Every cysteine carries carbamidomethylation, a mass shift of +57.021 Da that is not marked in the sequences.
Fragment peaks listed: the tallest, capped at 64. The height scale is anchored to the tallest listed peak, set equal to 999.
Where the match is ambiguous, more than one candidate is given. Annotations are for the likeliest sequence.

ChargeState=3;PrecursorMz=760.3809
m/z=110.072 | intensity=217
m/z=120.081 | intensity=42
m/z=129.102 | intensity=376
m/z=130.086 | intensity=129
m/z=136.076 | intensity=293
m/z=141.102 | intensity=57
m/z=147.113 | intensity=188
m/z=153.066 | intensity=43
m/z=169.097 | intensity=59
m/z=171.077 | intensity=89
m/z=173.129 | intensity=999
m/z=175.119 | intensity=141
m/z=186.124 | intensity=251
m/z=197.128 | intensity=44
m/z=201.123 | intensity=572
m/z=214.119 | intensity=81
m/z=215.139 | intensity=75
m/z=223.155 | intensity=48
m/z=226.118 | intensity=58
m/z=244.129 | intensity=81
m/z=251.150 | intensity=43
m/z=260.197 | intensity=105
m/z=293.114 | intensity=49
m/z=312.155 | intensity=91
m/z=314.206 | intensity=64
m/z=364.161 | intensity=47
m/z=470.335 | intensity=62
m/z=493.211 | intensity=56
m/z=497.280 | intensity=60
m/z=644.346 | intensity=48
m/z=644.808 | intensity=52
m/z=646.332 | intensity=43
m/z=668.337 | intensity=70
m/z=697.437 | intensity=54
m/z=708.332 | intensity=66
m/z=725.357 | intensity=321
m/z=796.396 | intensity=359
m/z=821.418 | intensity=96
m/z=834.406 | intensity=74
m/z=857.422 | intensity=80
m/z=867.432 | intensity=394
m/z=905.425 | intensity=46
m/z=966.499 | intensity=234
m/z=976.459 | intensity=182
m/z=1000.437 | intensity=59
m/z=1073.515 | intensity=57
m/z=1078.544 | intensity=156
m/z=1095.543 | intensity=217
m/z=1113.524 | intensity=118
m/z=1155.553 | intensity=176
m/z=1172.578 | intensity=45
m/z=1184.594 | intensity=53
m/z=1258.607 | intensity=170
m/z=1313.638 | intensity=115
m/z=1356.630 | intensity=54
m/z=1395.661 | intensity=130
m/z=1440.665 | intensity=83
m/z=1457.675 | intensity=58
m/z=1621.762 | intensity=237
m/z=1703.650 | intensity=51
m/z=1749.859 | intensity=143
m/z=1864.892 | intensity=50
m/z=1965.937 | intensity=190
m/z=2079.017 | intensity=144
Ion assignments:
| m/z | ion |
|---|---|
| 175.119 | y1 +R |
| 668.337 | y6 |
| 725.357 | y7 +G |
| 796.396 | y8 +A |
| 867.432 | y9 +A |
| 966.499 | y10 +V |
| 1095.543 | y11 +E |
| 1258.607 | y12 +Y |
| 1395.661 | y13 +H |
| 1621.762 | y15 +PE |
| 1749.859 | y16 +K |
| 1864.892 | y17 +D |
| 1965.937 | y18 +T |
| 2079.017 | y19 +I |
| 201.123 | b2 +TV |
| 314.206 | b3 +I |
| 1184.594 | b10 |
| 1313.638 | b11 +E |
| 708.332 | y7-NH3 |
| 173.129 | a2 |
| 197.128 | int IT-H2O |
| 215.139 | int IT |
| 244.129 | int DK |
| 293.114 | int YE |
| 364.161 | int PEH |
| 110.072 | immonium H |
| 120.081 | immonium F |
| 136.076 | immonium Y |
Peptide call: TVITDKPEHYEVAAGSSATFR, probability 99%
Elemental formula: C100H155N27O34
Calculated mass: 2278.1230 Da
Residues whose order the peaks leave open: T1-V2, P7-E8, S16-F20

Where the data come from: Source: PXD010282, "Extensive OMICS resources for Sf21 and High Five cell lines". The study's record names Spodoptera frugiperda and Trichoplusia ni. Sample conditions: strain: Sf21; material: cells; extract: tryptic peptides, high pH reversed-phase prefractionated; method: MaxQuant Andromeda peak list, HCD FTMS. For digestion, trypsin was used. Fragment peaks have been charge-reduced to 1+ wherever their charge could be determined.